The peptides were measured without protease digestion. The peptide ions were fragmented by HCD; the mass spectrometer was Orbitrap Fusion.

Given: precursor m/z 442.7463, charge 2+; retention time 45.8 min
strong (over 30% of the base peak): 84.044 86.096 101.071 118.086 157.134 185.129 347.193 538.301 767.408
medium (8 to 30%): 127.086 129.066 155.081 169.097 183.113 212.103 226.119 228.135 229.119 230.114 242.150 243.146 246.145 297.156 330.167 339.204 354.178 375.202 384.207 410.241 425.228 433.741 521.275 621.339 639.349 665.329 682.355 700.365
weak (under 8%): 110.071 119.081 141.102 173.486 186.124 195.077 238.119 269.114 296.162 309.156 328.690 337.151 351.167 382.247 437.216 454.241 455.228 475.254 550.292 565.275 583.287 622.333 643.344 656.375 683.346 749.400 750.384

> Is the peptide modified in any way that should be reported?
No, nothing to report.

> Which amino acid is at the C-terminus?
The residue is valine (V).

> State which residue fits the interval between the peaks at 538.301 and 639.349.
The gap is 101.048, which matches threonine (T), residue mass 101.048.

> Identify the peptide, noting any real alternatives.
ALGPAQTQV
ID confidence: 99%

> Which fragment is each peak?
118.086 y1 +V
246.145 y2 +Q
347.193 y3 +T
475.254 y4 +Q
643.344 y6 +PA
700.365 y7 +G
185.129 b2 +AL
242.150 b3 +G
339.204 b4 +P
410.241 b5 +A
538.301 b6 +Q
639.349 b7 +T
767.408 b8 +Q
228.135 y2-H2O
229.119 y2-NH3
330.167 y3-NH3
682.355 y7-H2O
521.275 b6-NH3
621.339 b7-H2O
749.400 b8-H2O
750.384 b8-NH3
157.134 a2
382.247 a5
433.741 precursor-H2O^2
127.086 int. GP-CO
141.102 int. PA-CO
155.081 int. GP
169.097 int. PA
212.103 int. QT-H2O
226.119 int. GPA
230.114 int. QT
297.156 int. PAQ
354.178 int. GPAQ
84.044 imm Q-NH3
86.096 imm L/I
101.071 imm Q

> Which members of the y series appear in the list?
y1, y2, y3, y4, y6 and y7.

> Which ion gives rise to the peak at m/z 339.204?
The annotation at m/z 339.204 is b4, which stands for the first 4 residues (ALGP), charge 1+.